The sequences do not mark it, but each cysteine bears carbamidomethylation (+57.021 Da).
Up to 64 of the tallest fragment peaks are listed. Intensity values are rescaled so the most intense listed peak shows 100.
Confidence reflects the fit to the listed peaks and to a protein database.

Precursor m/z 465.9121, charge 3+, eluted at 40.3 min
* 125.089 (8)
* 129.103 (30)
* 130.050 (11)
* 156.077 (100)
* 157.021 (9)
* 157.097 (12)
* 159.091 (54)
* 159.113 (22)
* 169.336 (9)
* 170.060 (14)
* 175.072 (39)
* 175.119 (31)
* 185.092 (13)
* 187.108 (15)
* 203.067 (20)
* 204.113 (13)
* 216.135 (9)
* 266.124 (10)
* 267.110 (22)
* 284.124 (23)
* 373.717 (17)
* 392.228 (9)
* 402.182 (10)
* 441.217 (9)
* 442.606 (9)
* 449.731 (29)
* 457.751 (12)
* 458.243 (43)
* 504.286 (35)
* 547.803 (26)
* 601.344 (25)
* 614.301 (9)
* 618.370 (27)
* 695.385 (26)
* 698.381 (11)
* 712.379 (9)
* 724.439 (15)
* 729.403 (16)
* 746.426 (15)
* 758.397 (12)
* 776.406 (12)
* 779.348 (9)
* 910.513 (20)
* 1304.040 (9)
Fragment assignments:
m/z 156.08: y1+
m/z 695.39: y6+
m/z 910.51: y8+
m/z 504.29: y9++
m/z 547.80: y10++
m/z 203.07: b2+
m/z 266.12: y2-H2O+
m/z 267.11: y2-NH3+
m/z 284.12: b3-H2O+
m/z 175.07: a2+
Best hit: DSVSPSKANIIQH
How sure: 99%
Alternative assignments: none
Molecular formula: C59H98N18O21 | Calculated monoisotopic mass: 1394.7154 Da | Error: -0.7 ppm | Share of listed intensity explained: 37% | Backbone bonds with an ion: 6 of 12 | Species: Trichoplusia ni | Neutral mass: 1394.714 Da | Order not fixed by the main ion series: D1-S2, S6-K7, A8-Q12

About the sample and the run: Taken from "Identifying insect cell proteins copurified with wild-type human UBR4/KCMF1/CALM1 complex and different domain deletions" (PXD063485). Species: Trichoplusia ni. Sample conditions: strain: High Five cells; material: purified recombinant human UBR4/KCMF1/CALM1 complex with copurified insect proteins; extract: HisTrap affinity and size-exclusion purification. The protease used was Asp-N. Spectra from Orbitrap Exploris 480, fragmentation method HCD.